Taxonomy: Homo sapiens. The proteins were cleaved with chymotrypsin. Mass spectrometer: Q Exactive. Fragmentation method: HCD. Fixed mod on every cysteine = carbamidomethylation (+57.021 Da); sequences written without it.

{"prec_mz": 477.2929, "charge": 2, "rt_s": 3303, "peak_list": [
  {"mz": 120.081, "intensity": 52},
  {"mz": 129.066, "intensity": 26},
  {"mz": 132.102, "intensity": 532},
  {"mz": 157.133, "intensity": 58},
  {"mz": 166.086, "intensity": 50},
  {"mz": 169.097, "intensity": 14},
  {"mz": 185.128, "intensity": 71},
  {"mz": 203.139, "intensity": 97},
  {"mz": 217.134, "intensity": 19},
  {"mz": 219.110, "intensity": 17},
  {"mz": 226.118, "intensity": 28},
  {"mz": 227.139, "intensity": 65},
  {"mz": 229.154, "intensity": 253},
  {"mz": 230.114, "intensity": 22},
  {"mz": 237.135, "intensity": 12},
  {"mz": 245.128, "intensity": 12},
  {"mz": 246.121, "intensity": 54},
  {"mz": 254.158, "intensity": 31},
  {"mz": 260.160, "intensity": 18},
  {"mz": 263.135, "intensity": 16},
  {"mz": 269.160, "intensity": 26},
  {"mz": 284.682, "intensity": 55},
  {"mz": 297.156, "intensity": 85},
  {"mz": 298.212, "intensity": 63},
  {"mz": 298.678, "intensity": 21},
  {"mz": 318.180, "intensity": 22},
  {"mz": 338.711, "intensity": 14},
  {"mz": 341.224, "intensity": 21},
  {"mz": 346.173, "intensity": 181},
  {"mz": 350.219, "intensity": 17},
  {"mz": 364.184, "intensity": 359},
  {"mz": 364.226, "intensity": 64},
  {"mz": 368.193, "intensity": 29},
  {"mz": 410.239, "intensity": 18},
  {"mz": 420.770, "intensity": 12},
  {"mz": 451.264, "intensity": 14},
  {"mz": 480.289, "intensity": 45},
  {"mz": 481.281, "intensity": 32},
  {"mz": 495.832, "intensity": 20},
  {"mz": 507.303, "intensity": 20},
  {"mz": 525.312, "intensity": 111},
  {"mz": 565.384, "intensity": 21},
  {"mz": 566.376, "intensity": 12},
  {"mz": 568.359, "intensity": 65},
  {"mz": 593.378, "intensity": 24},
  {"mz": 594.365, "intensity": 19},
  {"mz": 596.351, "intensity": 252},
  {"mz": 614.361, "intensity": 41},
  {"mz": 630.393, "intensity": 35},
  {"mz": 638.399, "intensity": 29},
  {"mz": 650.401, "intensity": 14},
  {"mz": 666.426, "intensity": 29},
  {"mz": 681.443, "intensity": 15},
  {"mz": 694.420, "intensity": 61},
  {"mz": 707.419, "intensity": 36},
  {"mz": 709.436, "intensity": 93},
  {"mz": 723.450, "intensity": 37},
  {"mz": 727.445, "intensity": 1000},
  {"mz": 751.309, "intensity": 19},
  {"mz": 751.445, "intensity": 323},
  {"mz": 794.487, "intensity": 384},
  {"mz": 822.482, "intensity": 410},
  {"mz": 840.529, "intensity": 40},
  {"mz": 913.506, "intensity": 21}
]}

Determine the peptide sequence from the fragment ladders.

The precursor, m/z 477.2929 with charge state 2+, has neutral mass 952.571 Da.

y series (read from the C-terminus; start 19.018, water plus a proton):
y1 132.102: +113.084 = L/I
y2 203.139: +71.037 = A
y3 260.160: +57.021 = G
y ion 630.393: +370.233 = an unresolved gap
y ion 727.445: +97.052 = P
y ion 840.529: +113.084 = L/I
From the final y ion to the full peptide (MH+): 113.05 = A with the terminal +42.01

The b series is read from the N-terminus and starts from a proton (1.007):
b ion 227.139: +226.132 = an unresolved gap
b ion 480.289: +253.150 = a gap that may be P + R (this step gives no order)
b ion 593.378: +113.089 = L/I
b ion 694.420: +101.042 = T
b ion 751.445: +57.025 = G
b ion 822.482: +71.037 = A
Delta mass, final b ion to full peptide (MH+ minus water): 113.09 = L/I

Given the precursor mass, the b ion at 480.289 and the y ion at 630.393 break bonds that are 156.10 apart: R

Result: (+42.01)-ALPRLTGAL, 952.571 Da (calculated). The ladders do not distinguish L from I.

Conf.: 99%
Assignments:
m/z 129.066: int(GA)
m/z 132.102: y1
m/z 185.128: y2-H2O
m/z 203.139: y2
m/z 227.139: b2
m/z 230.114: int(TGA)
m/z 260.160: y3
m/z 338.711: b6-H2O(2+)
m/z 364.226: y7(2+)
m/z 420.770: y8(2+)
m/z 480.289: b4
m/z 525.312: int(PRLTG)
m/z 565.384: a5
m/z 593.378: b5
m/z 596.351: int(PRLTGA)
m/z 630.393: y6
m/z 666.426: a6
m/z 694.420: b6
m/z 709.436: y7-H2O
m/z 723.450: a7
m/z 727.445: y7
m/z 751.445: b7
m/z 794.487: a8
m/z 822.482: b8
m/z 840.529: y8